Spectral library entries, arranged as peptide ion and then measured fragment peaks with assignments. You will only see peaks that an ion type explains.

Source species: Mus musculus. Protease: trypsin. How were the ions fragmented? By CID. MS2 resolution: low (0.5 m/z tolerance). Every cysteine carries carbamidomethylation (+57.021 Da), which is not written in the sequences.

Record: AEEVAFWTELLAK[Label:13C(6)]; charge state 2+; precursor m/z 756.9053
mz: 224.19, int: 11 [y2] / mz: 330.24, int: 15 [b3] / mz: 337.22, int: 15 [y3] / mz: 401.23, int: 20 [a4] / mz: 410.97, int: 10 [b4-H2O] /
mz: 429.23, int: 45 [b4] / mz: 450.23, int: 17 [y4] / mz: 500.08, int: 23 [b5] / mz: 579.36, int: 28 [y5] / mz: 629.30, int: 10 [b6-H2O] /
mz: 680.32, int: 56 [y6] / mz: 681.29, int: 9 [y6 13C] / mz: 833.21, int: 27 [b7] / mz: 866.41, int: 100 [y7] / mz: 867.44, int: 20 [y7 13C] /
mz: 934.15, int: 21 [b8] / mz: 996.47, int: 6 [y8-NH3] / mz: 1013.61, int: 85 [y8] / mz: 1014.61, int: 48 [y8 13C] / mz: 1084.50, int: 62 [y9] /
mz: 1085.66, int: 53 [y9 13C] / mz: 1158.47, int: 6 [b10-H2O] / mz: 1176.49, int: 26 [b10] / mz: 1289.76, int: 28 [b11] / mz: 1290.62, int: 12 [b11 13C] /
mz: 1312.51, int: 12 [y11]
Assignment confidence: 99%

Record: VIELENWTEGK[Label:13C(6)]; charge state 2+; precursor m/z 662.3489
mz: 210.21, int: 14 [y2] / mz: 213.14, int: 22 [b2] / mz: 339.23, int: 28 [y3] / mz: 342.21, int: 24 [b3] / mz: 437.21, int: 9 [b4-H2O] /
mz: 440.29, int: 34 [y4] / mz: 455.27, int: 18 [b4] / mz: 566.24, int: 10 [b5-H2O] / mz: 584.38, int: 24 [b5] / mz: 652.93, int: 44 [parent-H2O^2] /
mz: 740.38, int: 47 [y6] / mz: 866.37, int: 14 [b7-H2O] / mz: 869.34, int: 53 [y7] / mz: 870.43, int: 12 [y7 13C] / mz: 884.42, int: 14 [b7] /
mz: 982.49, int: 45 [y8] / mz: 983.52, int: 16 [y8 13C] / mz: 1111.52, int: 100 [y9] / mz: 1112.45, int: 38 [y9 13C] / mz: 1114.48, int: 12 [b9]
Assignment confidence: 99%

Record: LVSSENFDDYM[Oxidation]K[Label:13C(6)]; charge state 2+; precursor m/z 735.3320
mz: 213.08, int: 8 [b2] / mz: 463.21, int: 24 [y3] / mz: 498.28, int: 11 [b5-H2O] / mz: 516.19, int: 20 [b5] / mz: 578.18, int: 23 [y4] /
mz: 629.41, int: 28 [y10^2] / mz: 693.29, int: 55 [y5] / mz: 694.21, int: 15 [y5 13C] / mz: 726.48, int: 54 [parent-H2O^2] / mz: 840.33, int: 45 [y6] /
mz: 892.34, int: 14 [b8] / mz: 954.42, int: 66 [y7] / mz: 955.32, int: 22 [y7 13C] / mz: 1007.45, int: 13 [b9] / mz: 1083.54, int: 18 [y8] /
mz: 1084.41, int: 11 [y8 13C] / mz: 1170.38, int: 24 [y9 or b10] / mz: 1240.47, int: 9 [y10-NH3] / mz: 1257.47, int: 100 [y10] / mz: 1258.46, int: 84 [y10 13C] /
mz: 1317.39, int: 10 [b11]
Assignment confidence: 99%

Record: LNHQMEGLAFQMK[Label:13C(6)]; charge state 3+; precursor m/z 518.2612
mz: 315.88, int: 14 [y5^2] / mz: 377.37, int: 13 [b6^2] / mz: 412.25, int: 11 [y3] / mz: 462.23, int: 23 [b8^2] / mz: 497.84, int: 18 [b9^2] /
mz: 512.28, int: 9 [parent-H2O^3] / mz: 559.19, int: 76 [y4] / mz: 560.27, int: 26 [y4 13C] / mz: 606.25, int: 6 [b5-H2O] / mz: 630.31, int: 100 [y5] /
mz: 631.28, int: 35 [y5 13C] / mz: 743.42, int: 7 [y6] / mz: 753.39, int: 10 [b6] / mz: 800.41, int: 31 [y7] / mz: 810.44, int: 14 [b7]
Assignment confidence: 99%

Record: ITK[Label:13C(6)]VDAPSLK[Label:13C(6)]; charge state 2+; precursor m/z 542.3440
mz: 187.19, int: 7 [a2] / mz: 215.15, int: 10 [b2] / mz: 266.27, int: 7 [y2] / mz: 331.24, int: 7 [b3-H2O] / mz: 349.26, int: 16 [b3] /
mz: 359.23, int: 27 [y7-H2O^2] / mz: 430.26, int: 14 [b4-H2O] / mz: 435.45, int: 91 [y8^2] / mz: 448.33, int: 41 [b4] / mz: 449.29, int: 7 [b4 13C] /
mz: 450.31, int: 16 [y4] / mz: 485.95, int: 56 [y9^2] / mz: 521.26, int: 63 [y5] / mz: 522.23, int: 14 [y5 13C] / mz: 533.41, int: 64 [parent-H2O^2] /
mz: 563.33, int: 32 [b5] / mz: 619.33, int: 6 [y6-NH3] / mz: 634.33, int: 10 [b6] / mz: 636.32, int: 91 [y6] / mz: 637.30, int: 23 [y6 13C] /
mz: 735.44, int: 100 [y7] / mz: 736.40, int: 43 [y7 13C] / mz: 869.57, int: 38 [y8] / mz: 870.48, int: 16 [y8 13C]
Assignment confidence: 99%